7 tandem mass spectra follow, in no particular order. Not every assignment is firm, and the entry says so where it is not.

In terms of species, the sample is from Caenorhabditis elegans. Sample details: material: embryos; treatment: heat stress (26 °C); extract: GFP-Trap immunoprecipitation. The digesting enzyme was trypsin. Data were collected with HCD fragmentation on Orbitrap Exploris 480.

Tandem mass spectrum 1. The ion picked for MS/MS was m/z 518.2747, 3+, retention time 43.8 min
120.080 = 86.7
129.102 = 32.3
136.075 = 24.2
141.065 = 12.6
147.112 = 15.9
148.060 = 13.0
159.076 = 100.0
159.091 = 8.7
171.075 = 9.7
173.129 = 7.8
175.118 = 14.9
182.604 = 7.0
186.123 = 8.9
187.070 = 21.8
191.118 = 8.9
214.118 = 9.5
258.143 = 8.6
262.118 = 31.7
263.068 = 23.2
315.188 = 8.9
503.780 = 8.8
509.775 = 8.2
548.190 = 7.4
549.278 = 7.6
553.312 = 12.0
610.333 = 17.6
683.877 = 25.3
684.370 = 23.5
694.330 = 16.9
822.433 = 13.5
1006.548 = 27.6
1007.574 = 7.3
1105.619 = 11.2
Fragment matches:
147.112  y1
694.330  y6
822.433  y7
1006.548  y9
503.780  y9^2+
1105.619  y10
553.312  y10^2+
610.333  y11^2+
187.070  b2
129.102  y1-H2O
258.143  y2-H2O
159.076  a2
186.123  NV-CO internal
214.118  NV internal
262.118  FN internal
120.080  imm(F)
Candidate: DAFNVALKDGVFEK
Probability: 0.90
PTMs: none; Formula: C71H109N17O22; Calculated mass: 1551.7933 Da; Error: +5.8 ppm

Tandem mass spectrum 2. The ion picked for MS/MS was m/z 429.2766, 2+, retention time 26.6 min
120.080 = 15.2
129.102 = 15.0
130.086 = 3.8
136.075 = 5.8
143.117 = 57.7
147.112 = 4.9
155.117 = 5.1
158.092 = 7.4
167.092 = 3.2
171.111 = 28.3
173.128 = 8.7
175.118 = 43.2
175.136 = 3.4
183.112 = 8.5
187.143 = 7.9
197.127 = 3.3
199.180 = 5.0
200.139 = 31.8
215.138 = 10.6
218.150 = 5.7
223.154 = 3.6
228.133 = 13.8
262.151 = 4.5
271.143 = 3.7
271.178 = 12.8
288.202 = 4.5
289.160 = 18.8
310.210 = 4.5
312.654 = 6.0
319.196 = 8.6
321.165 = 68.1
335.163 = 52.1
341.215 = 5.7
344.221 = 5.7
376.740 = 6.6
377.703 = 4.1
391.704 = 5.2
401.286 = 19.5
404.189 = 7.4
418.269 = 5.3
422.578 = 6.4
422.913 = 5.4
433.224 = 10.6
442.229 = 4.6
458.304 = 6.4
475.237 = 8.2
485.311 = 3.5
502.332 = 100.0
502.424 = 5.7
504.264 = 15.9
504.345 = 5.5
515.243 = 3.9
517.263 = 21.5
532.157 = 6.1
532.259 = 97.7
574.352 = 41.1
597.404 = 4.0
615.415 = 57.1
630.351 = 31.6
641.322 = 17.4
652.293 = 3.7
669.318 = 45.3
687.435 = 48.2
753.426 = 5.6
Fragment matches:
147.112  y1
218.150  y2
319.196  y3
574.352  y6
687.435  y7
344.221  y7^2+
171.111  b2
341.215  b4
129.102  y1-H2O
130.086  y1-NH3
200.139  y2-H2O
143.117  a2
Candidate: AVIGVVTAK
Probability: 0.95
PTMs: none; Formula: C39H72N10O11; Calculated mass: 856.5382 Da; Error: +0.5 ppm

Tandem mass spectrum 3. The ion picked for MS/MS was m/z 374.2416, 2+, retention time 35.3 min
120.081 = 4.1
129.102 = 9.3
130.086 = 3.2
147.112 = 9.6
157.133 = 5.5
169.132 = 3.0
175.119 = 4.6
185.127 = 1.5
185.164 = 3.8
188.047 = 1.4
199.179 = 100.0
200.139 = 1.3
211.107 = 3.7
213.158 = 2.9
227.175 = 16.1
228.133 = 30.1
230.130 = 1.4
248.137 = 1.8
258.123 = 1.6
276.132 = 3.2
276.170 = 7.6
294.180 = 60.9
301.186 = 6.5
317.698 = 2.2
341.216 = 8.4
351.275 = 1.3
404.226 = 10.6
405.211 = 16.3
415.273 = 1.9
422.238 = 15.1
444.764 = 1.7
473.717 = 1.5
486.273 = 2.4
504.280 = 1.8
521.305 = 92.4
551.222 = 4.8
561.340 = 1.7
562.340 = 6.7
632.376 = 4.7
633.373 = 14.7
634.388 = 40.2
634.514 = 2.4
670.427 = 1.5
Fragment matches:
147.112  y1
422.238  y4
521.305  y5
634.388  y6
317.698  y6^2+
227.175  b2
129.102  y1-H2O
130.086  y1-NH3
404.226  y4-H2O
405.211  y4-NH3
504.280  y5-NH3
199.179  a2
185.164  IV-CO internal
213.158  IV internal
276.132  FAG internal
120.081  imm(F)
Candidate: LIVFAGK
Probability: 0.65

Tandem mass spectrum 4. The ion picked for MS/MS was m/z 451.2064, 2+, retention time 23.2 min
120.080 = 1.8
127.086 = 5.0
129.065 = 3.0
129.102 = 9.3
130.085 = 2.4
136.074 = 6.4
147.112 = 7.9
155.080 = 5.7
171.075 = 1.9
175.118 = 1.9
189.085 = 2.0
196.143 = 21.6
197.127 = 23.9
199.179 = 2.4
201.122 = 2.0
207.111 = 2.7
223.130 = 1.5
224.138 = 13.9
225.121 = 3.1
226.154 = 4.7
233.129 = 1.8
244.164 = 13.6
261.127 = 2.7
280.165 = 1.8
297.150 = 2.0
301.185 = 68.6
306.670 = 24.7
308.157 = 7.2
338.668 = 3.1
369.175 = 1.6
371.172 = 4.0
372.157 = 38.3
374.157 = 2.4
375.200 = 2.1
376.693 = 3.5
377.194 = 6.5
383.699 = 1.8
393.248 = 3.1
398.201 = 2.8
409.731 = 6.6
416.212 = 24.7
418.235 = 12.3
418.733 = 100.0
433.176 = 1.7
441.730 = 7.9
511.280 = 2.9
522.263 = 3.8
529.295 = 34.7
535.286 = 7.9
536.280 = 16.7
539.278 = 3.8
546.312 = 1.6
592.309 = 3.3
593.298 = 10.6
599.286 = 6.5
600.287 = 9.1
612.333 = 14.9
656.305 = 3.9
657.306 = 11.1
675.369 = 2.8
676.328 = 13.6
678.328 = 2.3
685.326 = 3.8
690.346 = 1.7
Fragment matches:
175.118  y1
375.200  y3
522.263  y4
685.326  y5
189.085  a2
120.080  imm(F)
136.074  imm(Y)
Candidate: TDYFAER
Probability: 0.60

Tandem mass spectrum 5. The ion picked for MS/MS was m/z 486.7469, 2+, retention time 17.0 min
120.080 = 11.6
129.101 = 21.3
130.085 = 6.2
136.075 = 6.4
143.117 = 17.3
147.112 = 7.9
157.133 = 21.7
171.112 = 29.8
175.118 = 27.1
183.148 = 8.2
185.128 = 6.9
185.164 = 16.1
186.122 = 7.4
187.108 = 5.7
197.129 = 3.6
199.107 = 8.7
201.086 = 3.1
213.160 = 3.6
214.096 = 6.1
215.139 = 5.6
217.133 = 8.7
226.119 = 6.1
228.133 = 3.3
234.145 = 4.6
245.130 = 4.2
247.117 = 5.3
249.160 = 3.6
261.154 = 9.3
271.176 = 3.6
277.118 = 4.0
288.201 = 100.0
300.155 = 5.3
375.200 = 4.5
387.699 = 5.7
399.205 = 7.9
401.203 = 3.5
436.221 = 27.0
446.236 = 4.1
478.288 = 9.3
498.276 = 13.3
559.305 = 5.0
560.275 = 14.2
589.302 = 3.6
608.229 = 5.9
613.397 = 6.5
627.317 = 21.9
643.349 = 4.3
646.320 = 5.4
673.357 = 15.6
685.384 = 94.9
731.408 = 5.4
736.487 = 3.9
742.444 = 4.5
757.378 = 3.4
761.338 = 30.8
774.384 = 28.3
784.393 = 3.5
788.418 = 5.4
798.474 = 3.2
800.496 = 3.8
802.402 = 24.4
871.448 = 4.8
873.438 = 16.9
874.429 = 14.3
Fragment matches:
175.118  y1
399.205  y3
498.276  y4
627.317  y5
774.384  y6
387.699  y6^2+
436.221  y7^2+
199.107  b2
171.112  a2
120.080  imm(F)
Candidate: TPFEVSHR
Probability: 0.95
PTMs: none; Formula: C43H65N13O13; Calculated mass: 971.4825 Da; Error: -3.3 ppm

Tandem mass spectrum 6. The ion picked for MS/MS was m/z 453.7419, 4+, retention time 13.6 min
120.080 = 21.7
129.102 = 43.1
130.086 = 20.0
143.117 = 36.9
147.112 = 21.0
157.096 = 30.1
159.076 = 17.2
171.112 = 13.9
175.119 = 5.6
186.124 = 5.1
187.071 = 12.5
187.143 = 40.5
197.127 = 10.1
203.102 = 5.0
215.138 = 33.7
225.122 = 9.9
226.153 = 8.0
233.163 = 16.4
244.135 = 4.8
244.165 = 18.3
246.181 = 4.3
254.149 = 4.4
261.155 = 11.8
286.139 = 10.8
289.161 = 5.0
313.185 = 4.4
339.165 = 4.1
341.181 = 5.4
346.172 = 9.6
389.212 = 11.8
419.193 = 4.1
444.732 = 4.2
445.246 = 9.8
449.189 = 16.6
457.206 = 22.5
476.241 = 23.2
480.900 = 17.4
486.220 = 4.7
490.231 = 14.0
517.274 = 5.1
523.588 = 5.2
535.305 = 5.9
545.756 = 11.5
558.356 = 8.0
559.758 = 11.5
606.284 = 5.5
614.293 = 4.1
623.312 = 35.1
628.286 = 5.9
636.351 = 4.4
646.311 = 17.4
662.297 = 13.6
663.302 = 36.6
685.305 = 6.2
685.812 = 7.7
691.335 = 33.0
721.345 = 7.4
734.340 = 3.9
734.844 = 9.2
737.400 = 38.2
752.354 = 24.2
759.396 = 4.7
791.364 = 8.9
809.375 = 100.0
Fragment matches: none made
Candidate: no peptide assigned

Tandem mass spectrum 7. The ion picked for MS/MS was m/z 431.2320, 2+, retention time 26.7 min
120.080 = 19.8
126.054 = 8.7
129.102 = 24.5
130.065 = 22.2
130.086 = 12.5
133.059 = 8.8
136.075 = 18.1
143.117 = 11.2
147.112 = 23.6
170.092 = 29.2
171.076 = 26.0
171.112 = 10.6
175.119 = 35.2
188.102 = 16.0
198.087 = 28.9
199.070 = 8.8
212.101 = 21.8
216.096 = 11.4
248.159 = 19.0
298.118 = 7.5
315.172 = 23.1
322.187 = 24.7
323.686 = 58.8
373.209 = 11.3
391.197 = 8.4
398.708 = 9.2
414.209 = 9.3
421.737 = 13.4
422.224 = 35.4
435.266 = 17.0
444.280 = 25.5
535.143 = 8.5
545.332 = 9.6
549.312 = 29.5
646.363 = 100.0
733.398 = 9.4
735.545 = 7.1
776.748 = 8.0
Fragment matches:
175.119  y1
322.187  y2
435.266  y3
549.312  y4
646.363  y5
323.686  y5^2+
733.398  y6
216.096  b2
315.172  y5-NH3^2+
198.087  b2-H2O
199.070  b2-NH3
188.102  a2
422.224  precursor-H2O^2+
212.101  PN internal
120.080  imm(F)
Candidate: QSPNLFR
Probability: 0.98
PTMs: none; Formula: C38H60N12O11; Calculated mass: 860.4505 Da; Error: -1.2 ppm